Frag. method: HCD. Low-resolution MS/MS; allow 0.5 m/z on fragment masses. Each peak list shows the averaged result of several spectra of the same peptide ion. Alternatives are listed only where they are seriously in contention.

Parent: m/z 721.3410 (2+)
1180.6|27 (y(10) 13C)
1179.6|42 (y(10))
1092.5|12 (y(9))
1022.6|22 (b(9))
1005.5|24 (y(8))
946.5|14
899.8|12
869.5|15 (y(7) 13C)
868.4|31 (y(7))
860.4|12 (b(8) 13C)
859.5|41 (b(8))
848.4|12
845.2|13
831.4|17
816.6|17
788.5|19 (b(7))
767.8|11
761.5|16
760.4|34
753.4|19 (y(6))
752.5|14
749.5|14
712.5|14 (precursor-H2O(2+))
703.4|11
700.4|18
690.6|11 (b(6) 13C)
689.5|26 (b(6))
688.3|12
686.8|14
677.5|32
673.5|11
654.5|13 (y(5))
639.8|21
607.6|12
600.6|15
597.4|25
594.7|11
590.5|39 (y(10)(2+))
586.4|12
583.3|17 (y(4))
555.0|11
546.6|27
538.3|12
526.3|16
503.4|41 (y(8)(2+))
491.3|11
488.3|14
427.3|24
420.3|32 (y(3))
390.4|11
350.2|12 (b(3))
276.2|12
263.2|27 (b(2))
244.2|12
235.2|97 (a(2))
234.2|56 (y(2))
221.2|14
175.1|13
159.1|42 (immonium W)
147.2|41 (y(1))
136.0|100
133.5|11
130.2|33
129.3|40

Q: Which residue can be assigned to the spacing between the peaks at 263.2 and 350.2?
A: With a residue mass of 87.0, serine (S) matches the gap of 87.0.

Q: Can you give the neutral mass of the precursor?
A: By the relation M = (m/z − 1.00728) × 2, M is 1440.667 Da.

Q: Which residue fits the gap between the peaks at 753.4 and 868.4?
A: The difference is 115.0, which corresponds to aspartate (D), residue mass 115.0.

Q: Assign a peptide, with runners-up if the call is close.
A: YVSSHDVAYWSK
Confidence: 0.99
Could also be: none close

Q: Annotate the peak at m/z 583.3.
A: Ion: y(4). m/z: 583.3. Corresponds to the last 4 residues (YWSK), charge 1+.

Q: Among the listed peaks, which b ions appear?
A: b2, b3, b6, b7, b8 and b9.

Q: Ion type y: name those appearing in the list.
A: y1, y2, y3, y4, y5, y6, y7, y8, y9 and y10.